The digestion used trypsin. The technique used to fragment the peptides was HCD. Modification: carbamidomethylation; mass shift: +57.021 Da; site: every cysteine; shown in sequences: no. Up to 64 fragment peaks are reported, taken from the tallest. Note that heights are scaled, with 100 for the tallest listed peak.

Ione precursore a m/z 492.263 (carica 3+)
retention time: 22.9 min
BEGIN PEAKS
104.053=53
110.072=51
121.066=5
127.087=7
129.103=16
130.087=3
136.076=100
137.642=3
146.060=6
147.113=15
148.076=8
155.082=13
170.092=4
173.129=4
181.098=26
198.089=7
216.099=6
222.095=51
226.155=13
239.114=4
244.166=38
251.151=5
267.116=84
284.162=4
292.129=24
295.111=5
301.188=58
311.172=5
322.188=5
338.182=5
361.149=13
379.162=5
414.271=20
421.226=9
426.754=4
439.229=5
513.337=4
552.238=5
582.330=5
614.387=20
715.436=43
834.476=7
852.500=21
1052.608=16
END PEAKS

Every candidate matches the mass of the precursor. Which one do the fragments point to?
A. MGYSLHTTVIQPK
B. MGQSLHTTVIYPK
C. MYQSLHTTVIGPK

Result: C, MYQSLHTTVIGPK. Counting the matched b and y ions gives 3 for A, 2 for B and 11 for C.

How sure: near certain, 99%
Fragment matches: 104.053 imm M; 110.072 imm H; 127.087 GP-CO internal; 129.103 y1-H2O; 130.087 y1-NH3; 136.076 imm Y; 147.113 y1; 155.082 GP internal; 198.089 QS-H2O internal; 216.099 QS internal; 226.155 y2-H2O; 239.114 HT internal; 244.166 y2; 251.151 LH internal; 267.116 a2; 284.162 y3-NH3; 292.129 YQ internal; 295.111 b2; 301.188 y3; 338.182 SLH internal; 361.149 YQS-H2O internal; 379.162 YQS internal; 414.271 y4; 426.754 y8++; 439.229 SLHT internal; 513.337 y5; 582.330 y11-NH3++; 614.387 y6; 715.436 y7; 834.476 y8-H2O; 852.500 y8; 1052.608 y10